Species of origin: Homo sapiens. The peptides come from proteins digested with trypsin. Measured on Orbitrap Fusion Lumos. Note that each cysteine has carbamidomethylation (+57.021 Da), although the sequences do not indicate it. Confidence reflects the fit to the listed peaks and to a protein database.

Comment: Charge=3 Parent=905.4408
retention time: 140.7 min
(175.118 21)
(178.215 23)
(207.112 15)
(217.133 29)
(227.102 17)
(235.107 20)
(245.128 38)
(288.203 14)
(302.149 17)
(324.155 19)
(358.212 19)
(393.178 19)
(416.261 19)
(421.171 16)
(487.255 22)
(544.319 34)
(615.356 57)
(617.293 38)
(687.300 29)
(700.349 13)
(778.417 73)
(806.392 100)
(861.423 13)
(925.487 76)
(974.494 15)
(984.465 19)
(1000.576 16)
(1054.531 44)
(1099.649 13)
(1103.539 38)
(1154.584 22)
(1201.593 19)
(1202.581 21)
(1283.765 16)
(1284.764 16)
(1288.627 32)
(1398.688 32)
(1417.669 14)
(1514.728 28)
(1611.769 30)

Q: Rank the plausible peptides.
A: YAGEPVPFIEPPESFEFYAQQLR
Probability correct: 0.99

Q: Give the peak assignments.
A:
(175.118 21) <y1>
(178.215 23) <?>
(207.112 15) <a2>
(217.133 29) <int(PF-CO)>
(227.102 17) <int(EP)>
(235.107 20) <b2>
(245.128 38) <int(PF)>
(288.203 14) <y2>
(302.149 17) <?>
(324.155 19) <int(EPP)>
(358.212 19) <int(PFI)>
(393.178 19) <a4>
(416.261 19) <y3>
(421.171 16) <b4>
(487.255 22) <int(PFIE)>
(544.319 34) <y4>
(615.356 57) <y5>
(617.293 38) <b6>
(687.300 29) <int(PPESFE)>
(700.349 13) <?>
(778.417 73) <y6>
(806.392 100) <y13++>
(861.423 13) <?>
(925.487 76) <y7>
(974.494 15) <b9>
(984.465 19) <?>
(1000.576 16) <?>
(1054.531 44) <y8>
(1099.649 13) <?>
(1103.539 38) <b10>
(1154.584 22) <?>
(1201.593 19) <y9>
(1202.581 21) <?>
(1283.765 16) <?>
(1284.764 16) <?>
(1288.627 32) <y10>
(1398.688 32) <?>
(1417.669 14) <y11>
(1514.728 28) <y12>
(1611.769 30) <y13>

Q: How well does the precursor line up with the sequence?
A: By calculation the m/z is 905.4427, which means an error of -2.2 ppm.

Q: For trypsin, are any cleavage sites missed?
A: No, none.